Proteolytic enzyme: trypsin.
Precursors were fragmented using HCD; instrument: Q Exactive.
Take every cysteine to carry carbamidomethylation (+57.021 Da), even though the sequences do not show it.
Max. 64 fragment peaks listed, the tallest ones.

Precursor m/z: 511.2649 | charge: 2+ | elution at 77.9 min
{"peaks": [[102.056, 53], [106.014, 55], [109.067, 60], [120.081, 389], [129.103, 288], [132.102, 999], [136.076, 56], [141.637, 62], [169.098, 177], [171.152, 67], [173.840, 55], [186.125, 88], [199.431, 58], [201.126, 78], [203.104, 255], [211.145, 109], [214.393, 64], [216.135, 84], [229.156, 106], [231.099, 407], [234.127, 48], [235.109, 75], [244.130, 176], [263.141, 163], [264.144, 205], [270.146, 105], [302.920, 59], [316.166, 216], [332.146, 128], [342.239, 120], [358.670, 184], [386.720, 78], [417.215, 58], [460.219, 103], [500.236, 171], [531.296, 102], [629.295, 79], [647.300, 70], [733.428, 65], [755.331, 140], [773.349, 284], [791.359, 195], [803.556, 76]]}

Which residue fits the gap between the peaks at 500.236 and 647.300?
A difference of 147.064 is observed; it matches phenylalanine (F), residue mass 147.068.

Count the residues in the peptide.
Its length is 10 residues.

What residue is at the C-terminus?
Leucine or isoleucine, symbol L/I.

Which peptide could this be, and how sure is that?
TETPAFSGVL, confident

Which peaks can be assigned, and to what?
* 102.06 = E immonium
* 120.08 = F immonium
* 132.10 = y_1
* 169.10 = internal PA
* 203.10 = a_2
* 231.10 = b_2
* 235.11 = internal FS
* 244.13 = internal SGV
* 270.15 = internal TPA
* 316.17 = internal PAF
* 332.15 = b_3
* 417.22 = internal TPAF
* 460.22 = internal PAFSG
* 500.24 = b_5
* 629.30 = b_6-H2O
* 647.30 = b_6
* 773.35 = b_8-H2O
* 791.36 = b_8

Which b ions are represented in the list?
b2, b3, b5, b6 and b8.

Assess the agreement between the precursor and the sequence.
+2.4 ppm, based on a calculated m/z of 511.2637.